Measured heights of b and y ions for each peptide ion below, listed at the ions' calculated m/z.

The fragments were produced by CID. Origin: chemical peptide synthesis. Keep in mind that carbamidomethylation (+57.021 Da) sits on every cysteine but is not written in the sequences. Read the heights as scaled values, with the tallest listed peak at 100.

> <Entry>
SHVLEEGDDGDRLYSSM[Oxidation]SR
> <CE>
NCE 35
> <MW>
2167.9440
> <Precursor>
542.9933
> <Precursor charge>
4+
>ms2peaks
m_z=175.1190 int=3 ann=y1
m_z=225.0982 int=3 ann=b2
m_z=248.6128 int=4 ann=y4^2
m_z=262.1510 int=5 ann=y2
m_z=283.6503 int=7 ann=b5^2
m_z=292.1288 int=8 ann=y5^2
m_z=324.1666 int=4 ann=b3
m_z=339.1712 int=3 ann=y8^3
m_z=348.1716 int=13 ann=b6^2
m_z=373.6605 int=8 ann=y6^2
m_z=376.6823 int=15 ann=b7^2
m_z=377.5135 int=2 ann=y9^3
m_z=396.5206 int=4 ann=y10^3
m_z=409.1864 int=8 ann=y3
m_z=430.2025 int=3 ann=y7^2
m_z=434.1958 int=29 ann=b8^2
m_z=434.8629 int=21 ann=y11^3
m_z=437.2507 int=18 ann=b4
m_z=473.2053 int=17 ann=y12^3
m_z=475.2198 int=7 ann=b13^3
m_z=491.7093 int=26 ann=b9^2
m_z=492.2124 int=49 ann=y13^3
m_z=496.2184 int=15 ann=y4
m_z=508.2531 int=9 ann=y8^2
m_z=520.2200 int=26 ann=b10^2
m_z=529.5742 int=88 ann=b14^3
m_z=535.2266 int=19 ann=y14^3
m_z=558.5849 int=7 ann=b15^3
m_z=565.7666 int=14 ann=y9^2
m_z=566.2933 int=30 ann=b5
m_z=577.7335 int=3 ann=b11^2
m_z=578.2408 int=4 ann=y15^3
m_z=583.2504 int=42 ann=y5
m_z=587.5956 int=2 ann=b16^3
m_z=594.2773 int=49 ann=y10^2
m_z=615.9355 int=6 ann=y16^3
m_z=636.6074 int=6 ann=b17^3
m_z=648.9583 int=4 ann=y17^3
m_z=651.7908 int=100 ann=y11^2
m_z=655.7840 int=25 ann=b12^2
m_z=665.6180 int=3 ann=b18^3
m_z=694.6446 int=5 ann=y18^3
m_z=695.3359 int=21 ann=b6
m_z=709.3043 int=25 ann=y12^2
m_z=712.3260 int=56 ann=b13^2
m_z=737.8150 int=37 ann=y13^2
m_z=746.3138 int=7 ann=y6
m_z=752.3574 int=9 ann=b7
m_z=793.8577 int=24 ann=b14^2
m_z=802.3363 int=7 ann=y14^2
m_z=837.3737 int=4 ann=b15^2
m_z=867.3843 int=7 ann=b8

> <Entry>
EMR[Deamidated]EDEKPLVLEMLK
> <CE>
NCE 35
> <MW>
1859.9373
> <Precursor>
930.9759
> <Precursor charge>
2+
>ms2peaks
m_z=391.2374 int=14 ann=y3
m_z=418.1755 int=6 ann=b3
m_z=520.2800 int=17 ann=y4
m_z=600.3571 int=3 ann=y10^2
m_z=614.7975 int=5 ann=b10^2
m_z=633.3640 int=40 ann=y5
m_z=657.8705 int=6 ann=y11^2
m_z=662.2450 int=17 ann=b5
m_z=671.3396 int=2 ann=b11^2
m_z=722.3918 int=71 ann=y12^2
m_z=732.4324 int=9 ann=y6
m_z=735.8609 int=7 ann=b12^2
m_z=791.2876 int=15 ann=b6
m_z=800.9344 int=28 ann=y13^2
m_z=845.5165 int=20 ann=y7
m_z=857.9232 int=8 ann=b14^2
m_z=866.4546 int=34 ann=y14^2
m_z=919.3826 int=6 ann=b7
m_z=942.5693 int=100 ann=y8
m_z=1016.4354 int=1 ann=b8
m_z=1070.6642 int=69 ann=y9
m_z=1129.5194 int=4 ann=b9
m_z=1199.7068 int=75 ann=y10
m_z=1228.5878 int=7 ann=b10
m_z=1314.7338 int=33 ann=y11
m_z=1341.6719 int=6 ann=b11
m_z=1443.7764 int=69 ann=y12
m_z=1470.7145 int=12 ann=b12
m_z=1601.7550 int=5 ann=b13
m_z=1714.8390 int=4 ann=b14

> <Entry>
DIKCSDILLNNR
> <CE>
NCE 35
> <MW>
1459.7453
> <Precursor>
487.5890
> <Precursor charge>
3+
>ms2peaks
m_z=175.1190 int=4 ann=y1
m_z=229.1183 int=3 ann=b2
m_z=258.6481 int=15 ann=y4^2
m_z=289.1619 int=5 ann=y2
m_z=302.6416 int=2 ann=b5^2
m_z=315.1901 int=39 ann=y5^2
m_z=357.2133 int=4 ann=b3
m_z=360.1551 int=5 ann=b6^2
m_z=371.7321 int=12 ann=y6^2
m_z=403.2048 int=80 ann=y3
m_z=416.6971 int=34 ann=b7^2
m_z=429.2456 int=2 ann=y7^2
m_z=472.7616 int=5 ann=y8^2
m_z=473.2391 int=86 ann=b8^2
m_z=516.2889 int=100 ann=y4
m_z=517.2439 int=25 ann=b4
m_z=529.7812 int=76 ann=b9^2
m_z=552.7770 int=3 ann=y9^2
m_z=586.8026 int=3 ann=b10^2
m_z=604.2759 int=6 ann=b5
m_z=616.8244 int=11 ann=y10^2
m_z=629.3729 int=32 ann=y5
m_z=643.8241 int=2 ann=b11^2
m_z=719.3029 int=16 ann=b6
m_z=742.4570 int=2 ann=y6
m_z=832.3869 int=36 ann=b7
m_z=945.4710 int=15 ann=b8

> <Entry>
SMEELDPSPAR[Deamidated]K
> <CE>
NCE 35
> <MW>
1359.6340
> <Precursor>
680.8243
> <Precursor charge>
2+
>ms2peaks
m_z=219.0798 int=2 ann=b2
m_z=304.1979 int=2 ann=y2
m_z=348.1224 int=5 ann=b3
m_z=472.2878 int=18 ann=y4
m_z=477.1650 int=11 ann=b4
m_z=559.3198 int=4 ann=y5
m_z=571.7880 int=22 ann=y10^2
m_z=590.2490 int=29 ann=b5
m_z=656.3726 int=100 ann=y6
m_z=705.2760 int=55 ann=b6
m_z=771.3995 int=53 ann=y7
m_z=802.3287 int=2 ann=b7
m_z=884.4836 int=15 ann=y8
m_z=889.3608 int=17 ann=b8
m_z=1013.5262 int=9 ann=y9
m_z=1057.4507 int=4 ann=b10
m_z=1142.5688 int=6 ann=y10
m_z=1214.5358 int=17 ann=b11

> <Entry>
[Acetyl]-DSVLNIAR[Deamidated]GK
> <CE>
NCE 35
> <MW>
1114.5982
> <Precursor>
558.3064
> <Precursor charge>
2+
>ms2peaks
m_z=204.1343 int=25 ann=y2
m_z=245.0768 int=5 ann=b2
m_z=273.1739 int=4 ann=y5^2
m_z=330.1954 int=5 ann=y6^2
m_z=344.1452 int=58 ann=b3
m_z=361.2194 int=34 ann=y3
m_z=386.7374 int=6 ann=y7^2
m_z=432.2565 int=53 ann=y4
m_z=436.2716 int=23 ann=y8^2
m_z=457.2293 int=88 ann=b4
m_z=479.7876 int=41 ann=y9^2
m_z=485.2536 int=9 ann=b9^2
m_z=545.3406 int=21 ann=y5
m_z=571.2722 int=12 ann=b5
m_z=659.3835 int=69 ann=y6
m_z=684.3563 int=100 ann=b6
m_z=755.3934 int=99 ann=b7
m_z=772.4676 int=68 ann=y7
m_z=871.5359 int=15 ann=y8
m_z=912.4785 int=18 ann=b8
m_z=958.5680 int=5 ann=y9
m_z=969.5000 int=10 ann=b9

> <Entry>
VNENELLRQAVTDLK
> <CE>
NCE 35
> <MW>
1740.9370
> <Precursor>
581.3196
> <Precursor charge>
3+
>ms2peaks
m_z=214.1186 int=11 ann=b2
m_z=260.1969 int=29 ann=y2
m_z=343.1612 int=5 ann=b3
m_z=375.2238 int=2 ann=y3
m_z=457.2041 int=3 ann=b4
m_z=465.7720 int=25 ann=y8^2
m_z=476.2715 int=18 ann=y4
m_z=484.7616 int=5 ann=b8^2
m_z=522.3140 int=28 ann=y9^2
m_z=548.7909 int=19 ann=b9^2
m_z=575.3399 int=24 ann=y5
m_z=584.3094 int=2 ann=b10^2
m_z=633.8437 int=16 ann=b11^2
m_z=643.3774 int=14 ann=y11^2
m_z=646.3770 int=11 ann=y6
m_z=684.3675 int=3 ann=b12^2
m_z=699.3308 int=2 ann=b6
m_z=700.3988 int=32 ann=y12^2
m_z=741.8810 int=28 ann=b13^2
m_z=764.9201 int=100 ann=y13^2
m_z=774.4356 int=9 ann=y7
m_z=798.4230 int=1 ann=b14^2
m_z=812.4149 int=4 ann=b7
m_z=821.9416 int=63 ann=y14^2
m_z=968.5160 int=1 ann=b8
m_z=1167.6117 int=2 ann=b10

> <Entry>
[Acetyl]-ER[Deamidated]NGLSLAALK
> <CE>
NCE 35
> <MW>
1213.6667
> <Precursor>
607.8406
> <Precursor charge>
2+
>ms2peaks
m_z=258.1812 int=3 ann=y5^2
m_z=260.1969 int=10 ann=y2
m_z=329.1456 int=9 ann=b2
m_z=331.2340 int=19 ann=y3
m_z=350.6667 int=2 ann=b6^2
m_z=358.2393 int=3 ann=y7^2
m_z=386.7500 int=7 ann=y8^2
m_z=402.2711 int=20 ann=y4
m_z=407.2087 int=2 ann=b7^2
m_z=442.7273 int=8 ann=b8^2
m_z=443.1885 int=12 ann=b3
m_z=443.7715 int=5 ann=y9^2
m_z=478.2458 int=14 ann=b9^2
m_z=500.2100 int=31 ann=b4
m_z=515.3552 int=23 ann=y5
m_z=522.3140 int=100 ann=y10^2
m_z=534.7878 int=14 ann=b10^2
m_z=602.3872 int=25 ann=y6
m_z=613.2940 int=2 ann=b5
m_z=700.3260 int=5 ann=b6
m_z=715.4713 int=12 ann=y7
m_z=772.4927 int=27 ann=y8
m_z=813.4101 int=11 ann=b7
m_z=884.4472 int=15 ann=b8
m_z=886.5356 int=27 ann=y9
m_z=955.4843 int=23 ann=b9
m_z=1043.6207 int=6 ann=y10
m_z=1068.5684 int=24 ann=b10

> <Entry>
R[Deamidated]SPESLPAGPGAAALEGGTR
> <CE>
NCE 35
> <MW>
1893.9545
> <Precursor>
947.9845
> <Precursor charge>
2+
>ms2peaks
m_z=390.2096 int=4 ann=y4
m_z=519.2521 int=2 ann=y5
m_z=558.2518 int=2 ann=b5
m_z=596.8015 int=1 ann=b13^2
m_z=612.8202 int=3 ann=y14^2
m_z=632.3362 int=3 ann=y6
m_z=671.3359 int=4 ann=b6
m_z=703.3734 int=4 ann=y7
m_z=712.8782 int=1 ann=y16^2
m_z=774.4105 int=2 ann=y8
m_z=777.3995 int=2 ann=y17^2
m_z=781.8941 int=1 ann=b17^2
m_z=825.9259 int=40 ann=y18^2
m_z=839.4258 int=2 ann=b8
m_z=845.4476 int=1 ann=y9
m_z=860.9286 int=4 ann=b19^2
m_z=869.4420 int=6 ann=y19^2
m_z=896.4472 int=2 ann=b9
m_z=902.4690 int=1 ann=y10
m_z=999.5218 int=7 ann=y11
m_z=1050.5215 int=1 ann=b11
m_z=1056.5432 int=10 ann=y12
m_z=1127.5803 int=3 ann=y13
m_z=1224.6332 int=100 ann=y14
m_z=1263.6328 int=2 ann=b14
m_z=1337.7172 int=5 ann=y15
m_z=1376.7168 int=1 ann=b15
m_z=1424.7493 int=4 ann=y16

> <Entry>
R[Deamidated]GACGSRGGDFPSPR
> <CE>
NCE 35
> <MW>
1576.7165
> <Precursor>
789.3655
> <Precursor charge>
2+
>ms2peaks
m_z=272.1717 int=21 ann=y2
m_z=286.1510 int=4 ann=b3
m_z=359.2037 int=8 ann=y3
m_z=373.6718 int=2 ann=b7^2
m_z=402.1825 int=1 ann=b8^2
m_z=416.7010 int=1 ann=y8^2
m_z=446.1816 int=3 ann=b4
m_z=456.2565 int=100 ann=y4
m_z=488.2067 int=1 ann=b10^2
m_z=503.2031 int=1 ann=b5
m_z=538.2676 int=2 ann=y10^2
m_z=566.7783 int=1 ann=y11^2
m_z=590.2351 int=4 ann=b6
m_z=603.3250 int=40 ann=y5
m_z=610.2673 int=3 ann=b12^2
m_z=646.7936 int=23 ann=y12^2
m_z=682.3122 int=13 ann=y13^2
m_z=702.3097 int=3 ann=b14^2
m_z=710.8229 int=15 ann=y14^2
m_z=718.3519 int=1 ann=y6
m_z=746.3362 int=61 ann=b7
m_z=775.3734 int=4 ann=y7
m_z=803.3577 int=1 ann=b8
m_z=832.3948 int=16 ann=y8
m_z=975.4061 int=6 ann=b10
m_z=988.4959 int=10 ann=y9
m_z=1075.5280 int=11 ann=y10
m_z=1122.4745 int=8 ann=b11
m_z=1132.5494 int=17 ann=y11
m_z=1219.5272 int=2 ann=b12
m_z=1292.5801 int=7 ann=y12
m_z=1306.5593 int=2 ann=b13
m_z=1363.6172 int=2 ann=y13
m_z=1403.6121 int=2 ann=b14

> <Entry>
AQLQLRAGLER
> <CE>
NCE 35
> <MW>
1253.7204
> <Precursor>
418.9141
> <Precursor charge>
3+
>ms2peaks
m_z=200.1030 int=11 ann=b2
m_z=313.1870 int=2 ann=b3
m_z=351.2063 int=2 ann=y6^2
m_z=355.7190 int=2 ann=b6^2
m_z=391.2376 int=1 ann=b7^2
m_z=407.7483 int=28 ann=y7^2
m_z=471.7776 int=18 ann=y8^2
m_z=474.2671 int=1 ann=y4
m_z=528.3196 int=100 ann=y9^2
m_z=545.3042 int=2 ann=y5
m_z=592.3489 int=3 ann=y10^2

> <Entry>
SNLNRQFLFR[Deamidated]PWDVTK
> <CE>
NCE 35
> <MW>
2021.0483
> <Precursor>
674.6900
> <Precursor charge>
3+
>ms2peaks
m_z=202.0822 int=1 ann=b2
m_z=248.1605 int=2 ann=y2
m_z=315.1663 int=8 ann=b3
m_z=347.2289 int=2 ann=y3
m_z=357.1881 int=3 ann=b6^2
m_z=373.1976 int=21 ann=y6^2
m_z=429.2092 int=4 ann=b4
m_z=430.7223 int=5 ann=b7^2
m_z=451.7402 int=6 ann=y7^2
m_z=462.2558 int=5 ann=y4
m_z=487.2643 int=18 ann=b8^2
m_z=525.2744 int=19 ann=y8^2
m_z=560.7985 int=42 ann=b9^2
m_z=581.8164 int=8 ann=y9^2
m_z=585.3104 int=3 ann=b5
m_z=639.3411 int=91 ann=b10^2
m_z=648.3351 int=18 ann=y5
m_z=655.3506 int=13 ann=y10^2
m_z=687.8675 int=1 ann=b11^2
m_z=713.3689 int=9 ann=b6
m_z=719.3799 int=2 ann=y11^2
m_z=745.3879 int=100 ann=y6
m_z=780.9072 int=5 ann=b12^2
m_z=797.4304 int=6 ann=y12^2
m_z=838.4206 int=5 ann=b13^2
m_z=854.4519 int=14 ann=y13^2
m_z=860.4373 int=11 ann=b7
m_z=887.9548 int=9 ann=b14^2
m_z=902.4730 int=16 ann=y7
m_z=910.9940 int=10 ann=y14^2
m_z=938.4786 int=6 ann=b15^2
m_z=968.0154 int=3 ann=y15^2
m_z=973.5214 int=23 ann=b8
m_z=1049.5415 int=15 ann=y8
m_z=1120.5898 int=8 ann=b9
m_z=1162.6255 int=4 ann=y9
m_z=1277.6749 int=4 ann=b10

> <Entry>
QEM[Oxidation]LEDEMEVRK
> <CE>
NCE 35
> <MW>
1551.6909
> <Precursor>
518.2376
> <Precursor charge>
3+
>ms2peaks
m_z=201.6448 int=2 ann=y3^2
m_z=258.1085 int=2 ann=b2
m_z=266.1661 int=1 ann=y4^2
m_z=303.2139 int=2 ann=y2
m_z=331.6863 int=12 ann=y5^2
m_z=396.2076 int=30 ann=y6^2
m_z=402.2823 int=9 ann=y3
m_z=405.1439 int=2 ann=b3
m_z=453.7211 int=45 ann=y7^2
m_z=518.2279 int=1 ann=b4
m_z=531.3250 int=10 ann=y4
m_z=574.7844 int=100 ann=y9^2
m_z=647.2705 int=2 ann=b5
m_z=648.3021 int=36 ann=y10^2
m_z=662.3654 int=43 ann=y5
m_z=703.8000 int=4 ann=b11^2
m_z=712.8234 int=5 ann=y11^2
m_z=762.2974 int=2 ann=b6
m_z=791.4080 int=2 ann=y6
m_z=891.3400 int=2 ann=b7